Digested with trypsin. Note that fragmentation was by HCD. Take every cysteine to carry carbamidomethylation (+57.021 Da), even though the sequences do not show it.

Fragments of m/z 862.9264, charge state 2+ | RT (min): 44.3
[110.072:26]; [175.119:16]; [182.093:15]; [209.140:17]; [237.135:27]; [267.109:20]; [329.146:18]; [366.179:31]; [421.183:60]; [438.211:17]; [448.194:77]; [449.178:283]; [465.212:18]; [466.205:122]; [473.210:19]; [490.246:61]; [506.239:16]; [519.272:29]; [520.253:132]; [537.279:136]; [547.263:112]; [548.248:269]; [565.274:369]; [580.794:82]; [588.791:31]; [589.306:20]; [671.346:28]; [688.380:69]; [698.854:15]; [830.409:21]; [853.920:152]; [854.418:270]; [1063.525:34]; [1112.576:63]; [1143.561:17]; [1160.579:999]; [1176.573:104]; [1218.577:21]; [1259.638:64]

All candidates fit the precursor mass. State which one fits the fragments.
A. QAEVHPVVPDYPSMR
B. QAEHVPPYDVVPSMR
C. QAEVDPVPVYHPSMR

The peptide is QAEHVPPYDVVPSMR (B). Matched ions (b and y): 8 for A, 11 for B and 4 for C.

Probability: 99%
Peaks accounted for:
- Imm-H, 110.07
- y1+, 175.12
- b2-H2O+, 182.09
- int(HV-CO), 209.14
- int(HV), 237.14
- int(EH), 267.11
- b3+, 329.15
- int(EHV), 366.18
- a4+, 438.21
- b4-H2O+, 448.19
- b4-NH3+, 449.18
- b4+, 466.21
- y4+, 490.25
- a5+, 537.28
- b5-H2O+, 547.26
- b5-NH3+, 548.25
- b5+, 565.27
- y10++, 580.79
- y6+, 688.38
- y12++, 698.85
- precursor-H2O++, 853.92
- precursor-NH3++, 854.42
- y9+, 1063.53
- y10-NH3+, 1143.56
- y10+, 1160.58
- b11-NH3+, 1218.58
- y11+, 1259.64